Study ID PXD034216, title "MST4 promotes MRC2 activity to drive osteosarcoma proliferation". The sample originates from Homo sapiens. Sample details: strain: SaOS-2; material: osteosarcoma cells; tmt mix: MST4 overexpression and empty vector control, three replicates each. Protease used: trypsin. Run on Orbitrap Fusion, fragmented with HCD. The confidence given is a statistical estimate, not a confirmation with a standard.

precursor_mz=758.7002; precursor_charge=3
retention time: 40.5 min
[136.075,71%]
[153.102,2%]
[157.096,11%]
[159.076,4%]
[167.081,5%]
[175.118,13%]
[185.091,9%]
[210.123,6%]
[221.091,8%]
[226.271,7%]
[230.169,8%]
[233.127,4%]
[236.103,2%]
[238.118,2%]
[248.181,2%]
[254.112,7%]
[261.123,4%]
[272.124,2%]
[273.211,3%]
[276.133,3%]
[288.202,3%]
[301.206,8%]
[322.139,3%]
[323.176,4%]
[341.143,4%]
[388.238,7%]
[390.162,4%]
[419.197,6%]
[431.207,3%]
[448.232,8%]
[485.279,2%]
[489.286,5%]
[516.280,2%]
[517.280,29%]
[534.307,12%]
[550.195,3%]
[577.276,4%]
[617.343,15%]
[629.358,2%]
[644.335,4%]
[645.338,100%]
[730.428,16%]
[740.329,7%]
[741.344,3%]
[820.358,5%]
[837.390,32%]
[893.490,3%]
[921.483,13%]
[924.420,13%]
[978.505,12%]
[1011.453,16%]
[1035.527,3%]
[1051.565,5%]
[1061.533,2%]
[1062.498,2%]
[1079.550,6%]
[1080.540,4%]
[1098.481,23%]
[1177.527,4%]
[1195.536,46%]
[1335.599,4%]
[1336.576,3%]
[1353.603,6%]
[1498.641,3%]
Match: (tmt)-ASEQIYGTPSSSPYEC(cam)LR
Match confidence: 99%
Calculated mass: 2273.0837 Da | Error: -2.2 ppm | Source protein: Dynactin subunit 1 (DCTN1, Q14203) | Neutral mass: 2273.079 Da
Interpreted peaks: 136.08 immonium Y | 157.10 int(PS-CO) | 159.08 int(GT) | 167.08 int(PS-H2O) | 175.12 y1+ | 185.09 int(PS) | 221.09 int(YG) | 230.17 tag ion | 233.13 int(PY-CO) | 254.11 int(PSS-H2O) | 261.12 int(PY) | 272.12 int(PSS) | 273.21 a1+ | 288.20 y2+ | 301.21 b1+ | 322.14 int(YGT) | 388.24 b2+ | 390.16 int(PYE) | 419.20 y6++ | 431.21 y3-NH3+ | 448.23 y3+ | 489.29 a3+ | 517.28 b3+ | 550.20 int(PYEC(cam)) | 577.28 y4+ | 617.34 a4+ | 645.34 b4+ | 820.36 y6-NH3+ | 837.39 y6+ | 893.49 a6+ | 921.48 b6+ | 924.42 y7+ | 978.51 b7+ | 1011.45 y8+ | 1061.53 b8-H2O+ | 1079.55 b8+ | 1098.48 y9+ | 1177.53 y10-H2O+ | 1195.54 y10+ | 1335.60 y12-H2O+ | 1336.58 y12-NH3+ | 1353.60 y12+